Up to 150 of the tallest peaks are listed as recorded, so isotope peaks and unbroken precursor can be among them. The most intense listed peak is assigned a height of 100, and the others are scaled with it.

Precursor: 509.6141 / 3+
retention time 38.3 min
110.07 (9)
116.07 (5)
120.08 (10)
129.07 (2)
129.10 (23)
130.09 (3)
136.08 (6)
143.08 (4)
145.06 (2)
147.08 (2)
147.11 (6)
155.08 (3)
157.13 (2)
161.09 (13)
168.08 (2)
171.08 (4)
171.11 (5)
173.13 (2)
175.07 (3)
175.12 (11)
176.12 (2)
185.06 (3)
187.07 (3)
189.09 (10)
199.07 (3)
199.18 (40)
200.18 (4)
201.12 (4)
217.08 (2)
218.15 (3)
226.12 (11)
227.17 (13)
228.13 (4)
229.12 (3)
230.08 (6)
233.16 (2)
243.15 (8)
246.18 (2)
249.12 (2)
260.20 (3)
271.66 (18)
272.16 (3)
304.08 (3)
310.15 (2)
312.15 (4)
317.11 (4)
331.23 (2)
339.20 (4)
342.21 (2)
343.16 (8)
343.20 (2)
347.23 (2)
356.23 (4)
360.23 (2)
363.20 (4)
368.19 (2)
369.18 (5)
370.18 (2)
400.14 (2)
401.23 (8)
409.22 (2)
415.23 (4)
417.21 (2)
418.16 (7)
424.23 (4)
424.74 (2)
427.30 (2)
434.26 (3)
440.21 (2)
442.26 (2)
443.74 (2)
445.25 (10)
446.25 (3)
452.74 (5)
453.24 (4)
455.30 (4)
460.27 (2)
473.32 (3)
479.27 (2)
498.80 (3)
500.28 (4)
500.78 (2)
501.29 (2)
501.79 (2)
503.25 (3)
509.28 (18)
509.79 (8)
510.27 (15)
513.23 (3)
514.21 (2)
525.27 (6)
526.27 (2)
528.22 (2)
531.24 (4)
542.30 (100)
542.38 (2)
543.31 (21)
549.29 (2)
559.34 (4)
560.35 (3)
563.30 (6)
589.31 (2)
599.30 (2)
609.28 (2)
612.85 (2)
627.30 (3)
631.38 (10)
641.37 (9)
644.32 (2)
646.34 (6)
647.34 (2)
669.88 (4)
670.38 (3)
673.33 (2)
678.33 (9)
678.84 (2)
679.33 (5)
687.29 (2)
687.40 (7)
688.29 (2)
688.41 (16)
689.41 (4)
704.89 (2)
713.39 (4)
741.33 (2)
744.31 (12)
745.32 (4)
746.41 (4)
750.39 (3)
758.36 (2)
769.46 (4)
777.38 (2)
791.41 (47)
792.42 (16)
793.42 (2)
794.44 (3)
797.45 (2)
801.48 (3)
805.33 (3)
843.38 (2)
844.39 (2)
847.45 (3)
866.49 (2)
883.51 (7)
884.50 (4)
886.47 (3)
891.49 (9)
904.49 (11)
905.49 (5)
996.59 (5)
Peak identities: 175.12 -> y1, 445.25 -> y4, 542.30 -> y5, 271.66 -> y5++, 641.37 -> y6, 769.46 -> y7, 883.51 -> y8, 442.26 -> y8++, 996.59 -> y9, 498.80 -> y9++, 612.85 -> y11++, 669.88 -> y12++, 713.39 -> y13++, 189.09 -> b2, 418.16 -> b4, 531.24 -> b5, 644.32 -> b6, 758.36 -> b7, 886.47 -> b8, 443.74 -> b8++, 525.27 -> y5-NH3, 866.49 -> y8-NH3, 704.89 -> y13-NH3++, 171.08 -> b2-H2O, 400.14 -> b4-H2O, 513.23 -> b5-H2O, 514.21 -> b5-NH3, 627.30 -> b6-NH3, 741.33 -> b7-NH3, 161.09 -> a2, 503.25 -> a5, 317.11 -> int(SND), 342.21 -> int(NKV), 343.16 -> int(NDI), 356.23 -> int(INK), 368.19 -> int(PGVN), 455.30 -> int(INKV), 176.12 -> y1 isotope, 272.16 -> y5++ isotope, 446.25 -> y4 isotope, 526.27 -> y5-NH3 isotope, 543.31 -> y5 isotope, 670.38 -> y12++ isotope
Rank 1: TSNDIINKVPGVNR, 0.99
Molecular formula: C64H111N21O22 | Calculated monoisotopic mass: 1525.8213 Da | Share of listed intensity explained: 35% | Bond coverage: 11 of 13 | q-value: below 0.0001 | Neutral mass: 1525.820 Da

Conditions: In terms of species, the sample is from Maribacter sp. MAR_2009_72. The sample: strain: MAR_2009_72 (DSM 29384); material: cells; medium: HaHa_100V with 0.3 g/L casamino acids; treatment: galactose; dose: 2 g/L; time: harvest at OD600 0.25. Digestion of the proteins employed trypsin. Spectra were acquired by HCD fragmentation; the instrument was Q Exactive HF.